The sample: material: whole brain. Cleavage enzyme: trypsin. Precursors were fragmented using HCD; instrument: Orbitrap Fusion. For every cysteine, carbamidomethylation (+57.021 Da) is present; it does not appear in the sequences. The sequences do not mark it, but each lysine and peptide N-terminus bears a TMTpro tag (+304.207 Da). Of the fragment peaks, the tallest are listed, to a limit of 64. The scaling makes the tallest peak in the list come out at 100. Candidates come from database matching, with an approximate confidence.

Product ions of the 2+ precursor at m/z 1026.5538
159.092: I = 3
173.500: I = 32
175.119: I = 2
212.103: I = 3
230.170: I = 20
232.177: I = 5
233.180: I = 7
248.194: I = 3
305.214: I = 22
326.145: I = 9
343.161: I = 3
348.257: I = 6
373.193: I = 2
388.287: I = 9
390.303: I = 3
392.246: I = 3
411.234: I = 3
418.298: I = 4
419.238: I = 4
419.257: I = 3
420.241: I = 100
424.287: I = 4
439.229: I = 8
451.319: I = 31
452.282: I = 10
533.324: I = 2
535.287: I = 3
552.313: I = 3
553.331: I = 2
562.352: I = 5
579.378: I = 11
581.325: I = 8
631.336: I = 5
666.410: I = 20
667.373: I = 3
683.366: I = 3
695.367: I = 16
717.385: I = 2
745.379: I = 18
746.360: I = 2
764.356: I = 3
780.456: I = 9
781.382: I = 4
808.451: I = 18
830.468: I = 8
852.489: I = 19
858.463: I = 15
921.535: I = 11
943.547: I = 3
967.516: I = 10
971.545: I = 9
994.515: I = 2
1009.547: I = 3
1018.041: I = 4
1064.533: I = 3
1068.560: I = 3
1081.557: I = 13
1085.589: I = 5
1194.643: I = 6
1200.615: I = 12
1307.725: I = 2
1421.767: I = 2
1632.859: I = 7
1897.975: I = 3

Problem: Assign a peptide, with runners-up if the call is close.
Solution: DPNNLLNDWSQK (confidence 0.99)

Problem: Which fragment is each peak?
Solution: 159.092 = imm W, 212.103 = int(PN), 305.214 = intact tag, 326.145 = int(PNN), 343.161 = int(LND), 392.246 = a1, 420.241 = b1, 439.229 = int(PNNL), 451.319 = y1, 552.313 = int(PNNLL), 562.352 = y2-NH3, 579.378 = y2, 631.336 = b3, 666.410 = y3, 717.385 = a4, 745.379 = b4, 830.468 = a5, 852.489 = y4, 858.463 = b5, 943.547 = a6, 967.516 = y5, 971.545 = b6, 1018.041 = p-NH3 2+, 1064.533 = y6-NH3, 1068.560 = b7-NH3, 1081.557 = y6, 1085.589 = b7, 1194.643 = y7, 1200.615 = b8, 1307.725 = y8, 1421.767 = y9, 1632.859 = y11

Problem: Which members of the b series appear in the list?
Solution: b1, b3, b4, b5, b6, b7 and b8.

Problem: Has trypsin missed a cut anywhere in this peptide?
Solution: Missed sites: 0.